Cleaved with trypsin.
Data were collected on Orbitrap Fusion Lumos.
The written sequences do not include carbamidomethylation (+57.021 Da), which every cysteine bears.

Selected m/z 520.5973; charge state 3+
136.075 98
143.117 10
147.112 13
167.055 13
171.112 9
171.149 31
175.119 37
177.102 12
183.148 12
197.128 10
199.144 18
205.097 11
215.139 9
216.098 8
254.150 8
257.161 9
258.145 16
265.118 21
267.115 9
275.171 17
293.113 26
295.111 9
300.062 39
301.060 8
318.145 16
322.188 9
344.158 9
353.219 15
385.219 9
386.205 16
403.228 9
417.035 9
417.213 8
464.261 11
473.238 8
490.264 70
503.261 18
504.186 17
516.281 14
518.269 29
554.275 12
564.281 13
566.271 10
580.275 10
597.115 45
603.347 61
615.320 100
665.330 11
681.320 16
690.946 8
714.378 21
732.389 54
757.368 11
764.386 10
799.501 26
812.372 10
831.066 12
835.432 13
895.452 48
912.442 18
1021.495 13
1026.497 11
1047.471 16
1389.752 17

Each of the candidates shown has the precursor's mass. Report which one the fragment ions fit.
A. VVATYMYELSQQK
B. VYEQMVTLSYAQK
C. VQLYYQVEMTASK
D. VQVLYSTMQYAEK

Final answer: A, VVATYMYELSQQK. b and y ions matched: 11 for A, 2 for B, 1 for C and 2 for D.

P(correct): 99%
Fragment ions:
mz,ion
147.112,y1
275.171,y2
403.228,y3
490.264,y4
603.347,y5
732.389,y6
895.452,y7
1026.497,y8
681.320,y11++
199.144,b2
665.330,b6
257.161,y2-H2O
258.145,y2-NH3
385.219,y3-H2O
386.205,y3-NH3
473.238,y4-NH3
714.378,y6-H2O
353.219,b4-H2O
516.281,b5-H2O
171.149,a2
143.117,internal-VA-CO
171.112,internal-VA
216.098,internal-SQ
265.118,internal-TY
267.115,internal-YM-CO
293.113,internal-YE
295.111,internal-YM
344.158,internal-SQQ
136.075,immonium Y